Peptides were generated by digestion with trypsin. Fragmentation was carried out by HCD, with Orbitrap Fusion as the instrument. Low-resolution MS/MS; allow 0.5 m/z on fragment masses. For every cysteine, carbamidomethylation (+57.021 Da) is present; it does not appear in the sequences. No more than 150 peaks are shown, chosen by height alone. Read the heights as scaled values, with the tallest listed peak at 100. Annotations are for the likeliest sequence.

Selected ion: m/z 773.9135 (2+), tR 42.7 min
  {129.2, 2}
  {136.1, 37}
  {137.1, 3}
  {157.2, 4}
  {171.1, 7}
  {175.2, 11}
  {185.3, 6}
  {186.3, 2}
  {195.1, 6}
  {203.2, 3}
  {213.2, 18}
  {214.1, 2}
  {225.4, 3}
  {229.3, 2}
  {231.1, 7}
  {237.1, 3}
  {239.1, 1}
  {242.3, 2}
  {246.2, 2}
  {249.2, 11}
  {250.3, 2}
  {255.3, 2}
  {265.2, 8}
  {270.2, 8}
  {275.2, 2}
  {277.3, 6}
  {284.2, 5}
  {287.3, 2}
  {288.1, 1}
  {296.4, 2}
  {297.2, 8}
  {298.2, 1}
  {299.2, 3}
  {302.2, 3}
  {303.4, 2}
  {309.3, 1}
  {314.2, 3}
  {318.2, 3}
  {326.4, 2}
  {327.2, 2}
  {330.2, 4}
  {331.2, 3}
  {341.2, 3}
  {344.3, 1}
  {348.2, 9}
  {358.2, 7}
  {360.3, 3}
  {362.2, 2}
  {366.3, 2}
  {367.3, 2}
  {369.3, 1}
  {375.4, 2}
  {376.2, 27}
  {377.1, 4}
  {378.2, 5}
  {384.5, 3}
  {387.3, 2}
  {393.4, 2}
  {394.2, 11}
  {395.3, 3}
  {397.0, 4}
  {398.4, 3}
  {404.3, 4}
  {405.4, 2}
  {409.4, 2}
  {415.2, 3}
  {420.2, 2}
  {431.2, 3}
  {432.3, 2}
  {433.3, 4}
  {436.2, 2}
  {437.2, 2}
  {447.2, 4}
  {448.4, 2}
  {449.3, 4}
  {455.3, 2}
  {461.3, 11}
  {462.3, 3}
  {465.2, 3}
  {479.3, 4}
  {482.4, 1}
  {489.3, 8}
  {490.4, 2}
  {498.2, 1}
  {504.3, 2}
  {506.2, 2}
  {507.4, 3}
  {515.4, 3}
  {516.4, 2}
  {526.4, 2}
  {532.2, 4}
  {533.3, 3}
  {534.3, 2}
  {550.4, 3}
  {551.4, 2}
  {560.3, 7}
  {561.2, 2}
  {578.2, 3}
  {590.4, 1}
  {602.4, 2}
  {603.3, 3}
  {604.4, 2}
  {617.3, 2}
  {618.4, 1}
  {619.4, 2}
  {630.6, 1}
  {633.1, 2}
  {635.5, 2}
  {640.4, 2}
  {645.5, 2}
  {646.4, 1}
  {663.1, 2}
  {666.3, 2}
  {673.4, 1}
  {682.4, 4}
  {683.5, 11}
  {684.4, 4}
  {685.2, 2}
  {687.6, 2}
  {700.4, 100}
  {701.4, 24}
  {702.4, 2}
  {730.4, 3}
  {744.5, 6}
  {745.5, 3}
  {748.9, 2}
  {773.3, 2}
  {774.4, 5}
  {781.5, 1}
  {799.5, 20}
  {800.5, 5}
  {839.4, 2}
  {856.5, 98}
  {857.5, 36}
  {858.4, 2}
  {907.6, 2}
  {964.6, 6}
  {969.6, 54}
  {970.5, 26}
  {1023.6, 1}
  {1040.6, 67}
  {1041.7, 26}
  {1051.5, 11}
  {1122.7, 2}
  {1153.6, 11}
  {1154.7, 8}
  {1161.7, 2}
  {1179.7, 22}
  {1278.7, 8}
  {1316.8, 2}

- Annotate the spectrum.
  y1 175.2; y4 404.3; y6 603.3; y7 700.4; y8 799.5; y9 856.5; y10 969.6; y11 1040.6; y12 1153.6; y13 1316.8; b2 231.1; b3 394.2; b4 507.4; y1-H2O 157.2; y3-H2O 299.2; y7-H2O 682.4; y7-NH3 683.5; b2-H2O 213.2; b3-H2O 376.2; b4-H2O 489.3; b5-H2O 560.3; b7-H2O 730.4; a2 203.2; a4 479.3; a5 550.4; Imm-Y 136.1; b3-H2O 13C 377.1; b3 13C 395.3; y4 13C 405.4; b4-H2O 13C 490.4; b5-H2O 13C 561.2; y6 13C 604.4; y7-NH3 13C 684.4; y7 13C 701.4; y8 13C 800.5; y9 13C 857.5; y10 13C 970.5; y11 13C 1041.7; y12 13C 1154.7

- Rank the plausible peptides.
  1. ETYIALGVPAQSAAR (prob. 0.99)

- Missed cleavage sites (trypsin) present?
  Zero missed sites.